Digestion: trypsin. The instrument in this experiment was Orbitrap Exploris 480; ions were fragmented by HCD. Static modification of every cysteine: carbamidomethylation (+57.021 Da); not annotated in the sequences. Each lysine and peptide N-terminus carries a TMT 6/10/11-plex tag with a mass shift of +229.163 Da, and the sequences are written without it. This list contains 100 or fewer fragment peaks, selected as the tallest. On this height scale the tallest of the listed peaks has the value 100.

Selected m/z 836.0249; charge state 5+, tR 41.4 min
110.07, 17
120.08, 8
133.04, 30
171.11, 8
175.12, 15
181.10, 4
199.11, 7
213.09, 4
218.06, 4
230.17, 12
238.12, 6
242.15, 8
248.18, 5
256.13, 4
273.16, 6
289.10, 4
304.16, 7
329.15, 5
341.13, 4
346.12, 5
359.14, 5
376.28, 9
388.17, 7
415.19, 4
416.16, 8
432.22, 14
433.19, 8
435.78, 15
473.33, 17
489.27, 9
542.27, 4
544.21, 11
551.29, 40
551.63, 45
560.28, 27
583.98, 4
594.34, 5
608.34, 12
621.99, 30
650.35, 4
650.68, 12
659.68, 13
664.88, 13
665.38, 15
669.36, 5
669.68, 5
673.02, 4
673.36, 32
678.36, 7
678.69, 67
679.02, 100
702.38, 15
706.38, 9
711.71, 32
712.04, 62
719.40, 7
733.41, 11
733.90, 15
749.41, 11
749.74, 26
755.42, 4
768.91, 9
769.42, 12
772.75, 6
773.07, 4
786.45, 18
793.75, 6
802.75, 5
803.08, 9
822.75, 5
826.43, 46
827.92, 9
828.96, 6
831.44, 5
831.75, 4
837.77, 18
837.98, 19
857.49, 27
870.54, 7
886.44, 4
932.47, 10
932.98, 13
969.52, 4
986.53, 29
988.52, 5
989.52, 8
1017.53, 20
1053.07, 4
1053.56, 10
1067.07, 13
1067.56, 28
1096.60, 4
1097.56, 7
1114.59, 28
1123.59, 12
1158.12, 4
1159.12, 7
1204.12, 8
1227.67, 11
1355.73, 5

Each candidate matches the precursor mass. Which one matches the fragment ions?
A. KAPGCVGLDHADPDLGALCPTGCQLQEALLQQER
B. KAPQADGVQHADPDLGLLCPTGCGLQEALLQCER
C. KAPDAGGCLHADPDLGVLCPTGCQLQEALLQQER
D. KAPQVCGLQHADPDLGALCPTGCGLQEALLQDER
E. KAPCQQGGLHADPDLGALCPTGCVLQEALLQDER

The answer is C.

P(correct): 99%
Peak assignments:
b16+++ iso1	679.02
b16+++	678.69
b17+++ iso1	712.04
b12++	826.43
b12+++ iso1	551.63
b12+++	551.29
y5	673.36
b17+++	711.71
imm(C(cam))	133.04
b14+++	621.99
y8	986.53
y9	1114.59
y7	857.49
y4	560.28
b18+++ iso1	749.74
b16++	1017.53
y6	786.45
imm(H)	110.07
b9++ iso1	665.38
y1	175.12
b4++	435.78
b10++ iso1	733.90
y3	432.22
b15+++	659.68
b17++	1067.07
b9++	664.88
y6-NH3	769.42
intact tag	230.17
b18++	1123.59
b8++	608.34
y10	1227.67
b18+++	749.41
b10++	733.41
b14++	932.47
b10+++	489.27
b11++	768.91
int. CPTG	416.16
int. QL	242.15
int. LG	171.11
b4	870.54
y11++	678.36
y9-NH3	1097.56
int. GGCL	388.17
int. PT	199.11
y2	304.16
int. PTG-H2O	238.12
y11	1355.73
y11-H2O++	669.36
int. CPT	359.14
int. QEA	329.15
b19+++	802.75
int. GCQ	346.12
int. CQ	289.10
int. CPT-H2O	341.13
int. PT-H2O	181.10
int. PD	213.09
y3-NH3	415.19
y4-H2O	542.27
int. GC	218.06
int. PTG	256.13